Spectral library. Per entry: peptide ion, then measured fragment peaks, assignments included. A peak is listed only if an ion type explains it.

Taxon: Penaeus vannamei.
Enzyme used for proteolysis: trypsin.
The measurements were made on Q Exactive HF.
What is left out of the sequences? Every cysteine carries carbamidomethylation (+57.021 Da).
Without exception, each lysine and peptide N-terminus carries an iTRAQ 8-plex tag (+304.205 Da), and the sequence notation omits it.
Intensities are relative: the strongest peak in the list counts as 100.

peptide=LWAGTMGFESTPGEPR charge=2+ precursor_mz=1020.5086
m=175.119 h=17 [y1]
m=255.145 h=9 [y2-NH3]
m=272.171 h=56 [y2]
m=390.297 h=15 [a1]
m=418.292 h=100 [b1]
m=538.261 h=8 [y5-NH3]
m=555.286 h=18 [y5]
m=576.379 h=9 [a2]
m=604.371 h=24 [b2]
m=675.417 h=13 [b3]
m=743.368 h=14 [y7]
m=1076.501 h=8 [y10]
m=1365.609 h=14 [y13]
m=1436.653 h=13 [y14]
m=1622.713 h=22 [y15]
Estimated confidence: firm, 99%

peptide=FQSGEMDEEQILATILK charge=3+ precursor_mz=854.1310
m=101.072 h=12 [immonium Q]
m=102.055 h=14 [immonium E]
m=240.098 h=18 [internal EQ-H2O]
m=245.077 h=14 [internal DE]
m=258.108 h=18 [internal EQ]
m=259.090 h=9 [internal EE]
m=305.210 h=16 [tag ion]
m=374.120 h=10 [internal DEE]
m=376.118 h=8 [internal EMD]
m=451.317 h=78 [y1]
m=564.401 h=100 [y2]
m=580.338 h=32 [b2]
m=667.374 h=12 [b3]
m=677.484 h=21 [y3]
m=778.534 h=31 [y4]
m=831.564 h=7 [y5-H2O]
m=849.571 h=28 [y5]
m=962.658 h=17 [y6]
m=984.477 h=28 [b6]
m=1099.501 h=28 [b7]
m=1228.544 h=31 [b8]
m=1357.587 h=23 [b9]
m=1485.647 h=28 [b10]
Estimated confidence: firm, 99%

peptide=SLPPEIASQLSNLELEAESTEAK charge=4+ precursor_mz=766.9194
m=102.055 h=48 [immonium E]
m=324.156 h=17 [internal PPE]
m=340.187 h=17 [internal PEI]
m=392.244 h=16 [b1]
m=451.315 h=92 [y1]
m=487.315 h=18 [b2-H2O]
m=505.327 h=87 [b2]
m=522.353 h=77 [y2]
m=651.400 h=30 [y3]
m=752.447 h=26 [y4]
m=828.476 h=100 [b5]
m=839.479 h=28 [y5]
m=941.568 h=29 [b6]
m=968.526 h=17 [y6]
m=1012.604 h=18 [b7]
Estimated confidence: firm, 99%

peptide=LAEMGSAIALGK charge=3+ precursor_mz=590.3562
m=104.053 h=29 [immonium M]
m=418.294 h=45 [b1]
m=451.314 h=98 [y1]
m=508.337 h=100 [y2]
m=618.372 h=34 [b3]
m=621.419 h=38 [y3]
m=692.457 h=25 [y4]
m=875.455 h=30 [b6-H2O]
m=964.502 h=49 [b7]
Estimated confidence: firm, 99%